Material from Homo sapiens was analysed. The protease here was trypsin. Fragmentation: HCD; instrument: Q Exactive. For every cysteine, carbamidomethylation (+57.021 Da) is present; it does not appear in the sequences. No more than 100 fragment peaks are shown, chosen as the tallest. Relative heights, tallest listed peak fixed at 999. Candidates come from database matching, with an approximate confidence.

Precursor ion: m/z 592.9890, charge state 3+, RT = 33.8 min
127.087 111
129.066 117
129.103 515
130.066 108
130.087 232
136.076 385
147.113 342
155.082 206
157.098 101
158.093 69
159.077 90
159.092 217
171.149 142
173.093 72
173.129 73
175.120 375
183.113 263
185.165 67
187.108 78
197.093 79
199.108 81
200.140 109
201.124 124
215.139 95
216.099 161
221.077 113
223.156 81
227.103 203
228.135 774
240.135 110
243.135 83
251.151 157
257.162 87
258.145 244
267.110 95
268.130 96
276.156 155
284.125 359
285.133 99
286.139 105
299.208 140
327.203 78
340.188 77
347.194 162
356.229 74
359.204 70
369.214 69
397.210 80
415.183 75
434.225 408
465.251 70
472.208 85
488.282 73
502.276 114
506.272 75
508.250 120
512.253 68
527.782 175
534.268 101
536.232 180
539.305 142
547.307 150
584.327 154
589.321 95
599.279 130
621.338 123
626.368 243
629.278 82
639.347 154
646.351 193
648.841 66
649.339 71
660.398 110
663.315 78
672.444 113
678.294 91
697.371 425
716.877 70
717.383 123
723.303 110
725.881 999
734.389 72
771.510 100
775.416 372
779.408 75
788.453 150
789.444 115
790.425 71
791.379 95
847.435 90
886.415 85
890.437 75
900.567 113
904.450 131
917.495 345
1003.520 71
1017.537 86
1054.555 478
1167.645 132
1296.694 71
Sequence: AGVVGPELHEQLLSAEK
Match confidence: near certain, 99%
Modified residues: none
Theoretical neutral mass: 1775.9418 Da
Explained intensity: 61%
From protein: Plectin (PLEC, Q15149)
Location: 3552-3568
Protein's organism: Homo sapiens
Stretches of unproven order: A1-G2
Annotation: 725.88 = y(13)^2, 228.14 = b(3), 129.10 = y(1)-18, 1054.56 = y(9), 697.37 = y(12)^2, 434.23 = y(4), 775.42 = y(14)^2, 284.13 = int GPE, 917.50 = y(8), 147.11 = y(1), 183.11 = int LS-18, 258.15 = y(2)-18, 130.09 = y(1)-17, 155.08 = int GP, 227.10 = int PE, 527.78 = y(9)^2, 347.19 = y(3), 251.15 = int LH, 276.16 = y(2), 584.33 = y(10)^2, 547.31 = y(5), 788.45 = y(7), 299.21 = a(4), 1167.65 = y(10), 201.12 = int LS, 508.25 = int LHEQ, 129.07 = b(2), 127.09 = int GP-28, 660.40 = y(6), 200.14 = a(3), 130.07 = y(2)-17^2, 157.10 = int GV, 267.11 = int HE, 215.14 = int EL-28, 159.08 = int SA, 243.14 = int EL, 199.11 = int PE-28, 223.16 = int LH-28, 397.21 = int GPEL, 327.20 = b(4), 340.19 = int PEL, 173.13 = int LS-28, 1296.69 = y(11), 649.34 = y(11)^2+i, 716.88 = y(13)-18^2, 648.84 = y(11)^2